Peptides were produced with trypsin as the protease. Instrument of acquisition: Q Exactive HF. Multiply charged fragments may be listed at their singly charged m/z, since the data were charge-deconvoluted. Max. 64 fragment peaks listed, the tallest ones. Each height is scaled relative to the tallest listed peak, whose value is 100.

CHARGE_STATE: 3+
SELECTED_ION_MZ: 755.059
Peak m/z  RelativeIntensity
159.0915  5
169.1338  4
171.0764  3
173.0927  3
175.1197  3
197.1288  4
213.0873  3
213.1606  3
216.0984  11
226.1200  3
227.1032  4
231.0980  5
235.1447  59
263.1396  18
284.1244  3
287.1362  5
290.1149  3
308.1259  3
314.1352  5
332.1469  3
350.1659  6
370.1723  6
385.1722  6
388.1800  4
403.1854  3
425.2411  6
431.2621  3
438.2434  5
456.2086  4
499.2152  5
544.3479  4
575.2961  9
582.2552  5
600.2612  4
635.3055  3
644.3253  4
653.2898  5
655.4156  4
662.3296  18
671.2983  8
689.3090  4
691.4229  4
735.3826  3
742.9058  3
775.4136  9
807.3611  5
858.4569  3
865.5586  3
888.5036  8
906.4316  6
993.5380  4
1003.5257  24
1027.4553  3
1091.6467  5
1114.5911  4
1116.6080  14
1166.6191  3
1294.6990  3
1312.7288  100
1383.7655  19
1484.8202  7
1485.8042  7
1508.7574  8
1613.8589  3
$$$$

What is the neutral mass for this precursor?
2262.155 Da, obtained as 3 × (m/z − 1.00728).

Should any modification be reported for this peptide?
No reportable modification.

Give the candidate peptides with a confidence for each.
YVSGAATETAPVIDLLSHGYAK
Reliability: confident, 99%

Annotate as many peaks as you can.
y_12+ 1312.7288, a_2+ 235.1447, y_9+ 1003.5257, y_13+ 1383.7655, y_6+ 662.3296, b_2+ 263.1396, y_10+ 1116.6080, int SGA 216.0984, y_5+ 575.2961, y_7+ 775.4136, y_8+ 888.5036, y_14+ 1484.8202, int PVID 425.2411, int TE 231.0980, int SGAA 287.1362, int TET-H2O 314.1352, int PV-CO 169.1338, int PV 197.1288, y_6-H2O+ 644.3253, int TET 332.1469, int ATET 403.1854, int TE-H2O 213.0873, y_14++ 742.9058, int VI 213.1606, int AT 173.0927, y_15+ 1613.8589

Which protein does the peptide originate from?
Large ribosomal subunit protein uL15 (SMACR_02651, A0A8S9A377), residues 90 to 111.

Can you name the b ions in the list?
b2.

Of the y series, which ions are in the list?
y5, y6, y7, y8, y9, y10, y12, y13, y14 and y15.

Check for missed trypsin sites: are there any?
Zero missed sites.